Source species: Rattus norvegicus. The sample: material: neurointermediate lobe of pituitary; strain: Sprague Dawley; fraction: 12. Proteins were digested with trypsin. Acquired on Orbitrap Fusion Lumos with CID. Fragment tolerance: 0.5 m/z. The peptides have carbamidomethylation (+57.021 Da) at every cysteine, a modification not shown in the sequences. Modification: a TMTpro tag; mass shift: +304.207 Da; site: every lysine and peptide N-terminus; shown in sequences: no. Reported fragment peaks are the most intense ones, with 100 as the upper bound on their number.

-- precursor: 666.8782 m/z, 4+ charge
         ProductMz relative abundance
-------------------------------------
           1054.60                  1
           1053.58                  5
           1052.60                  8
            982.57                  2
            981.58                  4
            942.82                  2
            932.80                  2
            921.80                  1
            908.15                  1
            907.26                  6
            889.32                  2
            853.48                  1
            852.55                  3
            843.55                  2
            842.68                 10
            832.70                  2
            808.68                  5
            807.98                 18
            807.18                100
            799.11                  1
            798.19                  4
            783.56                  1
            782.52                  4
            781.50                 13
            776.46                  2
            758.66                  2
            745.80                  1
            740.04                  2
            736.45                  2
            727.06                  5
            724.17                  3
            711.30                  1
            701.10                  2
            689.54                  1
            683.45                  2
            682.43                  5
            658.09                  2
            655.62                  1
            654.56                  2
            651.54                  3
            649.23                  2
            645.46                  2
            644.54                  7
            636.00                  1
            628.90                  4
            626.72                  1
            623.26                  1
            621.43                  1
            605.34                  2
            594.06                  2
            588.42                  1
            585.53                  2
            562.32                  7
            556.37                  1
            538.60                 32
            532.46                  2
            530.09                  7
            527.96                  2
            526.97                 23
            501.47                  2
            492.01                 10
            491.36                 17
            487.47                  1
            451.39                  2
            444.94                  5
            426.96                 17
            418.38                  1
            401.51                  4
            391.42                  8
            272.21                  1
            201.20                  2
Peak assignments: 451.39: y1, 401.51: y4²⁺, 444.94: y5²⁺, 644.54: y9²⁺, 701.10: y10²⁺, 807.18: y12²⁺, 538.60: y12³⁺, 842.68: y13²⁺, 907.26: y14²⁺, 682.43: b3, 781.50: b4, 852.55: b5, 426.96: b5²⁺, 981.58: b6, 1052.60: b7, 526.97: b7²⁺, 832.70: b13²⁺, 932.80: b15²⁺, 654.56: a3, 491.36: a2 or b6²⁺, 683.45: b3 isotope, 782.52: b4 isotope, 853.48: b5 isotope, 982.57: b6 isotope, 1053.58: b7 isotope
Peptide: LTYVAEAPDLTQGLSNVHK
Certainty: very strong
PTMs: only the fixed ones; Theoretical neutral mass: 2663.4780 Da; Matched intensity: 68%; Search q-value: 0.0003; Precursor neutral mass: 2663.484 Da; Order taken from the database: L1-Y3, P8-D9, T11-G13, N16-H18